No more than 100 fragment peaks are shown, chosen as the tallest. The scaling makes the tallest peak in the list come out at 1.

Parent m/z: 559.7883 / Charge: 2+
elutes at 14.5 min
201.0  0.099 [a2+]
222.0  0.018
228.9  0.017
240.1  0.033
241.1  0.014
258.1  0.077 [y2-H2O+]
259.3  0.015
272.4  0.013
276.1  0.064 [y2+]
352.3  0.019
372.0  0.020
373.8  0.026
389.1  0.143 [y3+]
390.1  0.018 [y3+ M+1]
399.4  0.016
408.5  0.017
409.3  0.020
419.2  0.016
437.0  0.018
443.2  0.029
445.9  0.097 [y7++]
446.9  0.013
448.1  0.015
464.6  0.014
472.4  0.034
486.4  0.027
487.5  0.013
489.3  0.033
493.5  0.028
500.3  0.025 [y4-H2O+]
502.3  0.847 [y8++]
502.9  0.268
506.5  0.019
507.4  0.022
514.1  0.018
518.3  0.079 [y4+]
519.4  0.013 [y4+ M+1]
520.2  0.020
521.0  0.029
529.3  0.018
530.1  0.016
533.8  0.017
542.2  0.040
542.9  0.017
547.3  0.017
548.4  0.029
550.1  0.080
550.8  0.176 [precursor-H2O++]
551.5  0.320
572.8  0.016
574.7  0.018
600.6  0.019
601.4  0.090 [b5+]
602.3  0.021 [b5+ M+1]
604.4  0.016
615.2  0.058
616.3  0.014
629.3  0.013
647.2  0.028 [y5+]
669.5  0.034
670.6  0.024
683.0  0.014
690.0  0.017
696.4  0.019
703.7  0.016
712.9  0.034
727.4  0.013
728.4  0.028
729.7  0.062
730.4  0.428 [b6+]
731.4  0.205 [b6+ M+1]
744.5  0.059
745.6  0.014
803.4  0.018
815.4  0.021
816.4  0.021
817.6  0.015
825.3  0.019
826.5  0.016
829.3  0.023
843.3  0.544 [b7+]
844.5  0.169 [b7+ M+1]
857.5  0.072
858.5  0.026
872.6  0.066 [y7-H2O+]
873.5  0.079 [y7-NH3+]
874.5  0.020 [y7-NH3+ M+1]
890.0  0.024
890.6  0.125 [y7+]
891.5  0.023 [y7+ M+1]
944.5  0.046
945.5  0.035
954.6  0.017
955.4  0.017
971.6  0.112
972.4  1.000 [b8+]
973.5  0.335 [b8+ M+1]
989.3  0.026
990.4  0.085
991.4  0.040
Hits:
1. DISREELEK (firm)
Modified residues: none; Elemental formula: C46H79N13O19; Calculated mass: 1117.5615 Da; Error: +0.5 ppm; Matched intensity: 65%; From protein: Leucine--tRNA ligase (leuS, B2UM29)

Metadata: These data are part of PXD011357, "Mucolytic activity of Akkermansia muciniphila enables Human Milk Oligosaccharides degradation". Species: Akkermansia muciniphila ATCC BAA-835. The sample: strain: Muc T (ATCC BAA-835); material: cells; genotype: wild type; medium: basal medium with 0.5% purified mucin; time: 15 h. The enzyme used for digestion was trypsin. Precursors were fragmented using CID; instrument: LTQ Orbitrap. Fragment m/z values are accurate only to about 0.5.